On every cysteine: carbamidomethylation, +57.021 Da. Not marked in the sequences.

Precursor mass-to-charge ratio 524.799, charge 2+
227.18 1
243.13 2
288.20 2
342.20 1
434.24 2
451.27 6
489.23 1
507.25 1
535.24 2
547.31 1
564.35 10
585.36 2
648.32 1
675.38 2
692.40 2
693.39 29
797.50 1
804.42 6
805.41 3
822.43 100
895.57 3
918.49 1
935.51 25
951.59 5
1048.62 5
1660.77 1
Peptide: LLEEIYLR (prob. 99%)
Modifications: none; Elemental formula: C49H81N11O14; Share of listed intensity explained: 89%; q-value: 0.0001; From protein: C3H1-type domain-containing protein (PDIGIT_LOCUS11919, A0A9W4UMN8); Measured neutral mass: 1047.583 Da; Residues the ladder does not order: L7-R8
Fragment assignments:
227.18,b2
243.13,int(LE)
288.20,y2
434.24,y3-NH3
451.27,y3
535.24,int(EEIY)
564.35,y4
675.38,y5-H2O
693.39,y5
804.42,y6-H2O
805.41,y6-NH3
822.43,y6
918.49,y7-NH3
935.51,y7

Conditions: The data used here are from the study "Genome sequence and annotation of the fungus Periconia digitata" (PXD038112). The material is from Periconia digitata. Proteomic data were generated to support genome annotation of the fungus Periconia digitata, grown in several liquid media. Mycelium proteins were extracted sequentially with different buffers and analysed by LC-MS/MS. Experimental condition: strain: Y3 (CNCM I-4278); material: mycelium. Digestion of the proteins employed trypsin. The experiment used timsTOF Pro as its mass spectrometer.